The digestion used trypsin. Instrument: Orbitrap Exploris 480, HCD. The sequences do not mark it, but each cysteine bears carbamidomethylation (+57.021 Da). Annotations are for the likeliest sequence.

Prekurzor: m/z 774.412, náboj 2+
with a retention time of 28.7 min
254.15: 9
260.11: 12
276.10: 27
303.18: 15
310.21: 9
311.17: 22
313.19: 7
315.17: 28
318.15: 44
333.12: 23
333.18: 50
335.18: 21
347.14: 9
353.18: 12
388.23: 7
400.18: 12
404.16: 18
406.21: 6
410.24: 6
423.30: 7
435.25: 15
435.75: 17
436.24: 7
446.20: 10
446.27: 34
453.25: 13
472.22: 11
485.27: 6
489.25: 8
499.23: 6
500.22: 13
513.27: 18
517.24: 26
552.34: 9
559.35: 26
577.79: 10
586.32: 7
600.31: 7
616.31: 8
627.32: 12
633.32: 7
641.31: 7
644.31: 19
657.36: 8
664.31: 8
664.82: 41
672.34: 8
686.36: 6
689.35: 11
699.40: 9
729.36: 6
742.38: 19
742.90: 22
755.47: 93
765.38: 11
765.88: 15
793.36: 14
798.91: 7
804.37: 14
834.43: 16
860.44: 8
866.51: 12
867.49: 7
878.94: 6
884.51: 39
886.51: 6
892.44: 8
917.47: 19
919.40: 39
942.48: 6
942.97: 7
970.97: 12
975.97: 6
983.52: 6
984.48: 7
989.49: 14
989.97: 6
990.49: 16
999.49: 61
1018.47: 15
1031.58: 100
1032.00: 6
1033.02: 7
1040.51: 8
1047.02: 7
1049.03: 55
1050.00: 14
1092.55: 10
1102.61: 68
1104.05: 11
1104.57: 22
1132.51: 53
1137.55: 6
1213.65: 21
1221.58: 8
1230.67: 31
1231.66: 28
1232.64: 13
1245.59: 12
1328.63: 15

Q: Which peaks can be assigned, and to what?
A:
* 333.18 = y(3) +EGK
* 446.27 = y(4) +I
* 559.35 = y(5) +L
* 755.47 = y(7) +PV
* 884.51 = y(8) +E
* 1031.58 = y(9) +F
* 1102.61 = y(10) +A
* 1230.67 = y(11) +Q
* 689.35 = y(12) 2+ +M(ox)
* 318.15 = b(3) +LGM(ox)
* 446.20 = b(4) +Q
* 517.24 = b(5) +A
* 664.31 = b(6) +F
* 793.36 = b(7) +E
* 989.49 = b(9) +PV
* 315.17 = y(3)-H2O
* 866.51 = y(8)-H2O
* 867.49 = y(8)-NH3
* 1213.65 = y(11)-NH3
* 657.36 = y(12)-CH4SO 2+
* 254.15 = b(3)-CH4SO
* 453.25 = b(5)-CH4SO
* 499.23 = b(5)-H2O
* 500.22 = b(5)-NH3
* 729.36 = b(7)-CH4SO
* 489.25 = a(5)
* 310.21 = int PVL
* 333.12 = int GM(ox)Q
* 347.14 = int M(ox)QA
* 404.16 = int GM(ox)QA
* 423.30 = int PVLI
* 552.34 = int PVLIE
* 990.49 = b(9) isotope

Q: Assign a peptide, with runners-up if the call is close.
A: LGM(ox)QAFEPVLIEGK
Match probability: 99%
Likely co-fragmented peptide: GYPVNVDYTFSMR (2+, m/z 774.86): y(5) 641.31, y(6) 804.37, y(7) 919.40, y(8) 1018.47, y(9) 1132.51, y(11) 1328.63